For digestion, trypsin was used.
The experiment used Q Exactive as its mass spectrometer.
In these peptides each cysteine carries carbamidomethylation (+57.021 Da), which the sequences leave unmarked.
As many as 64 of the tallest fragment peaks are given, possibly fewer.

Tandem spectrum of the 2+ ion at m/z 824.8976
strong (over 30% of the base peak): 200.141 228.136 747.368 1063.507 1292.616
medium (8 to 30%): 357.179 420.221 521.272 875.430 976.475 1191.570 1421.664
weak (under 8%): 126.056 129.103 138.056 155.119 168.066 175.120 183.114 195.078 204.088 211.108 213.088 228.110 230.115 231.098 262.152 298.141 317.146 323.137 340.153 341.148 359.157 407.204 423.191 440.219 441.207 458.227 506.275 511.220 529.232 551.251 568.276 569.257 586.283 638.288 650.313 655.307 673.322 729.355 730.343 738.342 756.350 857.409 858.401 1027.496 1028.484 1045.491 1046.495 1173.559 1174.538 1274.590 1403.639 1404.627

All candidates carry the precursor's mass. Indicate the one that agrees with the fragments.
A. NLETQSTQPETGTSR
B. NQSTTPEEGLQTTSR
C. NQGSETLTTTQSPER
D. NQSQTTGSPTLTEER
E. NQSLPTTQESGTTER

Candidate A. How many b and y ions does each candidate match? 17 for A, 2 for B, 2 for C, 2 for D and 2 for E.

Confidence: almost certain, 99%
Peak identities:
747.368  y7
1063.507  y10
200.141  a2
228.136  b2
1292.616  y12
976.475  y9
357.179  b3
875.430  y8
1191.570  y11
1421.664  y13
521.272  y5
420.221  y4
211.108  b2-17
230.115  int TQ
1174.538  y11-17
458.227  b4
341.148  int ETQ-18
858.401  y8-17
440.219  b4-18
317.146  int TQS
730.343  y7-17
213.088  int ET-18
1404.627  y13-17
175.120  y1
1274.590  y12-18
729.355  y7-18
340.153  b3-17
586.283  b5
1046.495  y10-18+i
650.313  y6
262.152  y2
756.350  b7-18
1403.639  y13-18
857.409  y8-18
673.322  b6
568.276  b5-18
359.157  int ETQ
569.257  b5-17
1045.491  y10-18
441.207  b4-17
231.098  int ET
1173.559  y11-18
655.307  b6-18